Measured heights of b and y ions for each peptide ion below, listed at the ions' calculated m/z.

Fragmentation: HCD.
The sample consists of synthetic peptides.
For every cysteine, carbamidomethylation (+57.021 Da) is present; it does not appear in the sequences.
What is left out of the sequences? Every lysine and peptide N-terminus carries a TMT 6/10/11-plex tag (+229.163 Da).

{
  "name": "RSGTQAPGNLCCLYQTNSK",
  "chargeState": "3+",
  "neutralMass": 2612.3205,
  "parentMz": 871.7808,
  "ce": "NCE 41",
  "mzs": [549.796, 678.398, 376.276, 463.308, 577.351, 969.520, 830.468, 606.338, 806.457, 386.271, 759.431, 380.219, 1098.585, 766.369, 492.775, 686.354, 1082.604, 1211.669, 984.542, 415.738, 822.911],
  "intensities": [100.0, 82.0, 61.0, 51.0, 42.0, 35.0, 31.0, 28.0, 28.0, 27.0, 26.0, 25.0, 21.0, 18.0, 17.0, 15.0, 9.0, 9.0, 8.0, 7.0, 6.0],
  "ann": ["b9^2", "y4", "y1", "y2", "y3", "y6", "b6", "b10^2", "y5", "b1", "b5", "b5^2", "b9", "b12^2", "b8^2", "b11^2", "y7", "b10", "b8", "b6^2", "b13^2"]
}

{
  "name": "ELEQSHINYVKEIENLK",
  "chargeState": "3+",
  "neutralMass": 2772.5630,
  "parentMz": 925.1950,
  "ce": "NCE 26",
  "mzs": [376.276, 900.506, 965.028, 953.489, 601.339, 854.506, 974.572, 359.213, 845.529, 1087.123, 816.430, 1208.186, 732.445, 1151.644, 1021.570, 1066.573, 666.419, 1143.113, 715.953, 603.403, 1199.655, 1086.091, 729.398, 477.248, 590.812, 911.048, 489.360],
  "intensities": [100.0, 86.0, 70.0, 67.0, 64.0, 64.0, 59.0, 58.0, 57.0, 57.0, 55.0, 54.0, 48.0, 46.0, 45.0, 44.0, 42.0, 41.0, 37.0, 36.0, 35.0, 31.0, 30.0, 29.0, 25.0, 24.0, 22.0],
  "ann": ["y1", "b11^2", "b12^2", "b6", "b3", "y10^2", "y6", "b1", "y5", "y14^2", "b5", "y16^2", "y4", "y15^2", "b13^2", "b7", "y7^2", "b15^2", "y8^2", "y3", "b16^2", "b14^2", "b4", "b6^2", "b8^2", "y11^2", "y2"]
}

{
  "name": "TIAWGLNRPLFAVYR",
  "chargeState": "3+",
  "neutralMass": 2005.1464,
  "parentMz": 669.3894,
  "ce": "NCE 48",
  "mzs": [175.119, 515.339, 331.218, 444.302, 865.493, 758.440, 701.418, 655.356, 508.288, 338.182, 437.251, 871.524, 768.440, 676.406, 749.940, 985.567, 571.338],
  "intensities": [100.0, 69.0, 67.0, 60.0, 36.0, 35.0, 17.0, 16.0, 14.0, 12.0, 10.0, 10.0, 9.0, 6.0, 6.0, 6.0, 5.0],
  "ann": ["y1", "b3", "b1", "b2", "y7", "b5", "b4", "y5", "y4", "y2", "y3", "b6", "y6", "b10^2", "b11^2", "b7", "b8^2"]
}

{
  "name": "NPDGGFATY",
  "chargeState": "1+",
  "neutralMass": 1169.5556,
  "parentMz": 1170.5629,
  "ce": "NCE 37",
  "mzs": [344.213, 556.293, 670.336, 817.404, 613.314, 888.441, 441.266, 283.129, 827.357, 989.489],
  "intensities": [100.0, 54.0, 33.0, 28.0, 16.0, 12.0, 11.0, 4.0, 4.0, 3.0],
  "ann": ["b1", "b3", "b5", "b6", "b4", "b7", "b2", "y2", "y8", "b8"]
}

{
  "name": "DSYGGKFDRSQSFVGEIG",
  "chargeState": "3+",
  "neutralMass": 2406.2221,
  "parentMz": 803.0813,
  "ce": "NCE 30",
  "mzs": [1110.060, 664.848, 189.123, 967.494, 345.197, 1032.023, 1017.028, 1045.539, 1079.548, 742.899, 850.444, 533.800, 595.292, 607.335, 893.960, 988.507, 432.229, 786.415],
  "intensities": [100.0, 64.0, 44.0, 36.0, 32.0, 32.0, 28.0, 24.0, 24.0, 12.0, 12.0, 8.0, 8.0, 8.0, 8.0, 8.0, 4.0, 4.0],
  "ann": ["b16^2", "b8^2", "y2", "b13^2", "b1", "y17^2", "b14^2", "b15^2", "y10", "b9^2", "b11^2", "b6^2", "b3", "b7^2", "b12^2", "y16^2", "b2", "b10^2"]
}

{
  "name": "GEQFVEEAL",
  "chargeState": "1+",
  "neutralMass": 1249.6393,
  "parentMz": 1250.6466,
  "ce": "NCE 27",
  "mzs": [1048.515, 790.430, 1119.552, 919.472, 691.361, 544.293, 416.234, 287.192, 835.420],
  "intensities": [100.0, 88.0, 87.0, 74.0, 63.0, 35.0, 22.0, 4.0, 1.0],
  "ann": ["b7", "b5", "b8", "b6", "b4", "b3", "b2", "b1", "y7"]
}

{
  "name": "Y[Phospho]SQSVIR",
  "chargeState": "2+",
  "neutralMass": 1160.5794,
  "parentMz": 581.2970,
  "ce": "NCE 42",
  "mzs": [175.119, 473.200, 775.323, 288.203, 689.394, 688.290, 874.391, 387.271, 474.303, 560.232, 602.362],
  "intensities": [100.0, 38.0, 20.0, 13.0, 12.0, 9.0, 9.0, 7.0, 7.0, 7.0, 3.0],
  "ann": ["y1", "b1", "b4", "y2", "y6", "b3", "b5", "y3", "y4", "b2", "y5"]
}

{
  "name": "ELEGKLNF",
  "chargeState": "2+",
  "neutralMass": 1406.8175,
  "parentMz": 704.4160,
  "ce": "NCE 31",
  "mzs": [621.877, 807.493, 359.213, 1049.619, 601.339, 564.855, 508.313, 936.535, 472.297, 658.361, 750.471, 1015.619, 280.129, 166.086],
  "intensities": [100.0, 63.0, 61.0, 60.0, 57.0, 56.0, 42.0, 34.0, 25.0, 10.0, 7.0, 6.0, 4.0, 3.0],
  "ann": ["b7^2", "y5", "b1", "y7", "b3", "b6^2", "b5^2", "y6", "b2", "b4", "y4", "b5", "y2", "y1"]
}

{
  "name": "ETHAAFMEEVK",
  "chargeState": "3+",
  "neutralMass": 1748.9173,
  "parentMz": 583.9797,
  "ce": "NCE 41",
  "mzs": [299.163, 334.682, 370.200, 376.276, 460.260, 475.344, 597.319, 733.429, 604.387, 668.357, 359.213, 739.394, 864.470, 443.735, 1011.538, 886.462, 1082.575],
  "intensities": [100.0, 65.0, 45.0, 35.0, 23.0, 21.0, 21.0, 16.0, 15.0, 11.0, 9.0, 9.0, 8.0, 6.0, 3.0, 2.0, 1.0],
  "ann": ["b3^2", "b4^2", "b5^2", "y1", "b2", "y2", "b3", "y4", "y3", "b4", "b1", "b5", "y5", "b6^2", "y6", "b6", "y7"]
}

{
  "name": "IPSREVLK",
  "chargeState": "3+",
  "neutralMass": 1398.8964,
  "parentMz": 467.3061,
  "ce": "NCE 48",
  "mzs": [343.254, 376.276, 489.360, 529.332, 588.428, 342.224, 527.339, 406.745, 717.471, 440.307, 456.279, 1057.657, 437.290, 480.806, 512.821],
  "intensities": [100.0, 57.0, 40.0, 12.0, 12.0, 8.0, 8.0, 6.0, 6.0, 3.0, 2.0, 2.0, 1.0, 1.0, 1.0],
  "ann": ["b1", "y1", "y2", "y7^2", "y3", "b4^2", "b3", "b5^2", "y4", "b2", "b6^2", "y7", "y5^2", "y6^2", "b7^2"]
}

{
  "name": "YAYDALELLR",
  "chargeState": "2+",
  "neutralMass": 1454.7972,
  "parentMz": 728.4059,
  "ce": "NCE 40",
  "mzs": [175.119, 714.451, 742.361, 393.234, 813.398, 401.287, 464.271, 1055.525, 926.482, 288.203, 1063.578, 627.334, 530.330, 829.478, 992.541, 643.414, 1168.609],
  "intensities": [100.0, 59.0, 56.0, 44.0, 42.0, 34.0, 29.0, 21.0, 16.0, 12.0, 11.0, 10.0, 5.0, 5.0, 5.0, 3.0, 2.0],
  "ann": ["y1", "y6", "b4", "b1", "b5", "y3", "b2", "b7", "b6", "y2", "y9", "b3", "y4", "y7", "y8", "y5", "b8"]
}

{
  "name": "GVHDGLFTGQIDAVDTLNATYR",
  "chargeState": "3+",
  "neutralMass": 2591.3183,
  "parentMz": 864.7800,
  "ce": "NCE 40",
  "mzs": [348.187, 319.677, 404.729, 838.442, 695.367, 386.260, 638.346, 808.451, 175.119, 953.469, 1238.601, 262.163, 1123.574, 523.319, 1052.537, 287.192, 624.310, 478.264, 955.520, 510.267, 737.394, 1351.685, 439.230, 557.298, 621.327, 338.182, 528.787, 735.383, 820.436, 1113.589, 1536.765],
  "intensities": [100.0, 39.0, 29.0, 28.0, 26.0, 24.0, 22.0, 19.0, 16.0, 16.0, 15.0, 14.0, 14.0, 12.0, 9.0, 7.0, 7.0, 6.0, 6.0, 5.0, 5.0, 5.0, 4.0, 4.0, 4.0, 3.0, 3.0, 2.0, 2.0, 2.0, 2.0],
  "ann": ["b5^2", "b4^2", "b6^2", "y7", "b5", "b2", "b4", "b6", "y1", "y8", "y11", "b3^2", "y10", "b3", "y9", "b1", "y5", "b7^2", "b7", "y4", "y6", "y12", "y3", "b9^2", "b10^2", "y2", "b8^2", "b12^2", "b14^2", "b9", "y14"]
}

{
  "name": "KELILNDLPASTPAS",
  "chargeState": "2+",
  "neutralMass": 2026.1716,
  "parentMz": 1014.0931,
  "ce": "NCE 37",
  "mzs": [642.900, 274.140, 699.442, 1284.793, 829.555, 942.639, 716.471, 587.428, 1397.877, 1055.723, 375.187, 747.968, 1169.766, 177.087, 630.309, 783.487],
  "intensities": [100.0, 22.0, 19.0, 19.0, 10.0, 9.0, 8.0, 6.0, 5.0, 4.0, 3.0, 3.0, 3.0, 2.0, 2.0, 2.0],
  "ann": ["b7^2", "y3", "b8^2", "b7", "b3", "b4", "b2", "b1", "b8", "b5", "y4", "b9^2", "b6", "y2", "y7", "b10^2"]
}

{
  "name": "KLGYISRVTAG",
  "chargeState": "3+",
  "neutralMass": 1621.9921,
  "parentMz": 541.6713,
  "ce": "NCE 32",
  "mzs": [517.344, 294.218, 460.802, 350.760, 379.270, 923.495, 560.860, 1036.579, 703.410, 147.076, 590.326, 866.473, 248.124, 587.428, 638.911, 688.445],
  "intensities": [100.0, 74.1, 74.1, 48.3, 48.3, 43.1, 41.4, 31.0, 29.3, 25.9, 22.4, 17.2, 12.1, 5.2, 5.2, 5.2],
  "ann": ["b5^2", "b1^2", "b4^2", "b2^2", "b3^2", "y9", "b6^2", "y10", "y7", "y2", "y6", "y8", "y3", "b1", "b7^2", "b8^2"]
}